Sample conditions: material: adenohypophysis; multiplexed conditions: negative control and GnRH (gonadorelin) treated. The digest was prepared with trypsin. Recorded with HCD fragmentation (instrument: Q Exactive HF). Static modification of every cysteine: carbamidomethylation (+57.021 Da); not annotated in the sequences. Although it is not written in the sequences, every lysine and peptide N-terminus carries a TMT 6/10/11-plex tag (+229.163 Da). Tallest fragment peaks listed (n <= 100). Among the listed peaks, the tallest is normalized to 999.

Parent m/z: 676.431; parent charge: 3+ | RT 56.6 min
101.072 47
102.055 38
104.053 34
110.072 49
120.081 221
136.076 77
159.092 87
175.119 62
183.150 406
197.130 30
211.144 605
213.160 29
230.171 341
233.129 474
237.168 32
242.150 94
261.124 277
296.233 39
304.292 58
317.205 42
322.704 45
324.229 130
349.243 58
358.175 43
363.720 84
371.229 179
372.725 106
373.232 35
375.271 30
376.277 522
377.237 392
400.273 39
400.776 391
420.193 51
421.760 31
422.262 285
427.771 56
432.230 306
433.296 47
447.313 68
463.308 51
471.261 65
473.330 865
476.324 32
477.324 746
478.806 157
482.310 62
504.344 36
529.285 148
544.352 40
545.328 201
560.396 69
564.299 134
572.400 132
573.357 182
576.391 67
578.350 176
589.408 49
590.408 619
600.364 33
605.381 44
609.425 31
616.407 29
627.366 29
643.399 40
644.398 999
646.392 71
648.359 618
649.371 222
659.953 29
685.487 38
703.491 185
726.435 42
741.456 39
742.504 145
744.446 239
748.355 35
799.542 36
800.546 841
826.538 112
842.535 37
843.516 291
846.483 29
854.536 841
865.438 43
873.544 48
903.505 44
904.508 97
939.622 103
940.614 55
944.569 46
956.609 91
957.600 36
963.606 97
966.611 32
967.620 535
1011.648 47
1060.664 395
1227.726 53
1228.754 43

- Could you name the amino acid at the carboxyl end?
  K, that is, lysine.

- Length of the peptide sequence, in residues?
  It contains 14 residues.

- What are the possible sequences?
  FPVAPLIPYPLITK
ID confidence: near certain
Other candidates: nothing close

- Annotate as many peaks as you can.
  120.081	Imm-F
136.076	Imm-Y
183.150	internal PL-CO
197.130	internal PV
211.144	internal PL
230.171	cleaved tag
233.129	internal PY-CO
261.124	internal PY
324.229	internal PLI
349.243	a1
358.175	internal PYP
376.277	y1
377.237	b1
400.776	y5 2+
471.261	internal IPYP
477.324	y2
482.310	y6 2+
572.400	y3-H2O
573.357	b3
590.408	y3
616.407	a4
644.398	b4
685.487	y4-H2O
703.491	y4
741.456	b5
800.546	y5
826.538	a6
854.536	b6
939.622	a7
963.606	y6
967.620	b7
1060.664	y7
1227.726	b9

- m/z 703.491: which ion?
  The annotation at m/z 703.491 is y4, which stands for the last 4 residues (LITK), charge 1+.

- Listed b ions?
  b1, b3, b4, b5, b6, b7 and b9.

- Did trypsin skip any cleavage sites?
  No missed cleavages.

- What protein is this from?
  RNA-binding protein 25 (Rbm25, A0A8I6GMR5), residues 266 to 279; it is shared, with other genes numbering 2.